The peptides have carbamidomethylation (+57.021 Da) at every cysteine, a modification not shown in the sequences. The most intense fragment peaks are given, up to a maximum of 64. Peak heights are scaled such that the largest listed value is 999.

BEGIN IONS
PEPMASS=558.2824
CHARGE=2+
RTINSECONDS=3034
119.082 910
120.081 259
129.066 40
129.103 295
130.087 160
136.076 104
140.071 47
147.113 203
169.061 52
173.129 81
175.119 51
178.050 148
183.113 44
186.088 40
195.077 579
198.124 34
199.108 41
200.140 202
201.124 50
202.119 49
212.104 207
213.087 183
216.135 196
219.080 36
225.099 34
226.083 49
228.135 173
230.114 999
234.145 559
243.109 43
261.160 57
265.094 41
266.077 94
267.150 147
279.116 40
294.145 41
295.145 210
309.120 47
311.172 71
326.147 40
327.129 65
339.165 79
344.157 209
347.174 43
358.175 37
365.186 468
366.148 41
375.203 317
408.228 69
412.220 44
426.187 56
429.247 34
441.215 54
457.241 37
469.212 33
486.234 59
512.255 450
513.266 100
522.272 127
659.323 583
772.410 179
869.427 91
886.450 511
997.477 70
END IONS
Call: TQNIFFMSK - near certain, 99%
Mods: none
Chemical formula: C51H78N12O14S
Cleavages seen: 7 of 8
Protein: Alpha-1-antichymotrypsin (SERPINA3, P01011)
Protein's organism: Homo sapiens
Annotation:
m/z 230.114: b2
m/z 659.323: y5
m/z 234.145: y2
m/z 886.450: y7
m/z 365.186: y3
m/z 512.255: y4
m/z 375.203: int NIF
m/z 129.103: y1-H2O
m/z 120.081: imm. F
m/z 295.145: int FF
m/z 344.157: b3
m/z 212.104: b2-H2O
m/z 147.113: y1
m/z 200.140: int NI-CO
m/z 216.135: y2-H2O
m/z 213.087: b2-NH3
m/z 772.410: y6
m/z 228.135: int NI
m/z 130.087: y1-NH3
m/z 267.150: int FF-CO
m/z 522.272: int NIFF
m/z 869.427: y7-NH3
m/z 997.477: y8-NH3
m/z 408.228: int IFF
m/z 327.129: b3-NH3
m/z 261.160: int IF
m/z 426.187: int FFM
m/z 202.119: a2
m/z 347.174: y3-H2O
m/z 243.109: int QN
m/z 366.148: int FMS
m/z 326.147: b3-H2O
m/z 279.116: int FM
m/z 457.241: b4
m/z 219.080: int MS
m/z 429.247: a4

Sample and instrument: The origin of the sample is Homo sapiens. For these spectra the fragmentation method was HCD.